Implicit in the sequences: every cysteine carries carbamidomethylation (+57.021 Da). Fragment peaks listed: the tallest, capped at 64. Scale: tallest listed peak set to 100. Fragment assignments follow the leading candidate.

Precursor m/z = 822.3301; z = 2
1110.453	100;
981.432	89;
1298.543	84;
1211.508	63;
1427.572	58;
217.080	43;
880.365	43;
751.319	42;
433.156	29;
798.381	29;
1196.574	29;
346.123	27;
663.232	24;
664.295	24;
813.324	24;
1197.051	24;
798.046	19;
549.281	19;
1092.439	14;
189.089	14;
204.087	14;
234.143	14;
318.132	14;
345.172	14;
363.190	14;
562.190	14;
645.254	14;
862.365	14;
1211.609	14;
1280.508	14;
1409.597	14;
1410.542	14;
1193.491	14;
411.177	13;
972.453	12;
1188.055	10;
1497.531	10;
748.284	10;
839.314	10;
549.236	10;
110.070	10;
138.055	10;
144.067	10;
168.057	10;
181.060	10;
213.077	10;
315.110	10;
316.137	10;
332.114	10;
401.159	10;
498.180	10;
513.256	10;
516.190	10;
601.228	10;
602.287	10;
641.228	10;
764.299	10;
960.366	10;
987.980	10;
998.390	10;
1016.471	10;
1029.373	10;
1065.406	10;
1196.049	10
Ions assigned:
  234.143 y2
  363.190 y3
  664.295 y5
  751.319 y6
  880.365 y7
  981.432 y8
  1110.453 y9
  1211.508 y10
  1298.543 y11
  1427.572 y12
  217.080 b2
  346.123 b3
  433.156 b4
  764.299 b7
  1410.542 b12
  1497.531 b13
  345.172 y3-18
  862.365 y7-18
  1092.439 y9-18
  1193.491 y10-18
  1280.508 y11-18
  1409.597 y12-18
  516.190 b5-18
  189.089 a2
  318.132 a3
  813.324 precursor-18^2+
Call: SEESTETESDWESK
Certainty: near certain
Modified residues: none
Molecular formula: C66H98N16O33
Theoretical neutral mass: 1642.6482 Da
Mass error: -1.6 ppm
Backbone bonds with an ion: 11 of 13

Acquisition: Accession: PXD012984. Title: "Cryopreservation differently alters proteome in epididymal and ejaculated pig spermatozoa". The sample material stems from Sus scrofa domesticus. The study compares the proteome of fresh and frozen-thawed boar spermatozoa taken from the cauda epididymis and from the ejaculate of the same boars, which differ in how well they survive freezing. Four sperm sources (fresh and frozen-thawed, epididymal and ejaculated) were quantified by SWATH with three technical replicates each. Experimental condition: material: spermatozoa. Proteins were subjected to digestion with trypsin. Measured on TripleTOF 5600.